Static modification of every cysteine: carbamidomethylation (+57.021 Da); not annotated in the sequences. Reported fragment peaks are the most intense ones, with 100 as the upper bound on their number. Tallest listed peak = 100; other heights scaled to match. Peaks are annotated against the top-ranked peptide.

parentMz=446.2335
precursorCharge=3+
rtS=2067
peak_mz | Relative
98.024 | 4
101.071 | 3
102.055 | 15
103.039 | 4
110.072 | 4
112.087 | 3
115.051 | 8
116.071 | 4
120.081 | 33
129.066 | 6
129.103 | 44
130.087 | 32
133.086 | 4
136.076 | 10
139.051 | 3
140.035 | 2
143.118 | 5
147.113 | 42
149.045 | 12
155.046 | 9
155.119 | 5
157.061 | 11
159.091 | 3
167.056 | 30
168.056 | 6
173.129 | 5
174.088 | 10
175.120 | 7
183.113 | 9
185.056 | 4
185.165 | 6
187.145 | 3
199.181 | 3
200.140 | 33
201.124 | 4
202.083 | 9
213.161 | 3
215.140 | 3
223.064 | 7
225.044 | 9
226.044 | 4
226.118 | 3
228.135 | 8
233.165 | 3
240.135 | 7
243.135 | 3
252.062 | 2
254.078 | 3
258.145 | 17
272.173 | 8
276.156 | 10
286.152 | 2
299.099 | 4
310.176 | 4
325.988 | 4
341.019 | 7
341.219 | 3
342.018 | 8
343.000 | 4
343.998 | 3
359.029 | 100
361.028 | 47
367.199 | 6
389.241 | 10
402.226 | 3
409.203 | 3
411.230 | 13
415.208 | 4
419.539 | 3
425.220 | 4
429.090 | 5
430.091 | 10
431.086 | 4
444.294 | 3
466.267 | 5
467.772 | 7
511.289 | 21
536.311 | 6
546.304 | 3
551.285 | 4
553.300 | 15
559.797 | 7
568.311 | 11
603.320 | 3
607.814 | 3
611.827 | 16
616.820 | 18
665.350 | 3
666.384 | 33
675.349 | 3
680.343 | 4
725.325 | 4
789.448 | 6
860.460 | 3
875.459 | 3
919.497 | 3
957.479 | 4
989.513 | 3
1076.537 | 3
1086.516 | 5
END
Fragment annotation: y1 +K 147.113; y2 +E 276.156; y3 +L 389.241; y4 +F 536.311; y5 +E 665.350; y6 2+ +R 411.230; y7 2+ +I 467.772; y8 2+ +S 511.289; y9 2+ +N 568.311; y10 2+ +S 611.827; b2 +NS 202.083; y1-H2O 129.103; y1-NH3 130.087; y2-H2O 258.145; y6-H2O 2+ 402.226; y9-NH3 2+ 559.797; b2-NH3 185.056; b3-NH3 299.099; a2 174.088; internal IREF 546.304; imm(E) 102.055; imm(R-NH3) 112.087; imm(F) 120.081
Interpretation: NSNSIREFLEK (prob. 0.70) or NSNSLREFLEK (prob. 0.30)
Neutral mass: 1335.679 Da

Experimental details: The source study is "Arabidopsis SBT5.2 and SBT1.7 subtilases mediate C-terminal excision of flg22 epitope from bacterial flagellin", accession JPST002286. Proteins were proteolysed with trypsin. Measured on Q Exactive (HCD).